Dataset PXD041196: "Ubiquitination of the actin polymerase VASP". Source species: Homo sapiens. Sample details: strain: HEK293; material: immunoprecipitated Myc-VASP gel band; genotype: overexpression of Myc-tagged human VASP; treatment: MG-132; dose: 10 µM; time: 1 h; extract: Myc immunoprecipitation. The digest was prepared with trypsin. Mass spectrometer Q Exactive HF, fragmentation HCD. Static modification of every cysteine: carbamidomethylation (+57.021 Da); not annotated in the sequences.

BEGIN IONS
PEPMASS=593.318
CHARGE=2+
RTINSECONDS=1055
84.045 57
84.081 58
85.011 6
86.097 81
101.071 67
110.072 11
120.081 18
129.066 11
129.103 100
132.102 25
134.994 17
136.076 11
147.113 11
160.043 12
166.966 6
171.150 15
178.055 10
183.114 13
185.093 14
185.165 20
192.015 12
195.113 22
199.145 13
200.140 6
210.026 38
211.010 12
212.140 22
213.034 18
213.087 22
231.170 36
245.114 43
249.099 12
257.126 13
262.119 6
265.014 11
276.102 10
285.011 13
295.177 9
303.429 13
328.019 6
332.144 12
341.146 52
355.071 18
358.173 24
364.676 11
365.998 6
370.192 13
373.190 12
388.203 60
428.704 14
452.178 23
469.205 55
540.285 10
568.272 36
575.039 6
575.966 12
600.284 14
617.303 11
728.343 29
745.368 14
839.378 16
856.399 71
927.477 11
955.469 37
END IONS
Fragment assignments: 84.05 = imm(Q-NH3) | 84.08 = imm(K-NH3) | 86.10 = imm(L/I) | 101.07 = imm(Q) | 132.10 = y1 | 231.17 = y2 | 341.15 = internal QPD | 364.68 = b6++ | 370.19 = b3-H2O | 388.20 = b3 | 428.70 = b7++ | 469.21 = internal QPDQ | 568.27 = internal PDQQV | 600.28 = b5 | 728.34 = b6 | 839.38 = b7-NH3 | 856.40 = b7 | 927.48 = a8 | 955.47 = b8
ID: KMQPDQQVVI
Certainty: 99%
Lower-ranked matches: -
Calculated monoisotopic mass: 1184.6223 Da; Explained intensity: 51%; Bond coverage: 6 of 9; Protein's organism: Homo sapiens; Neutral mass: 1184.621 Da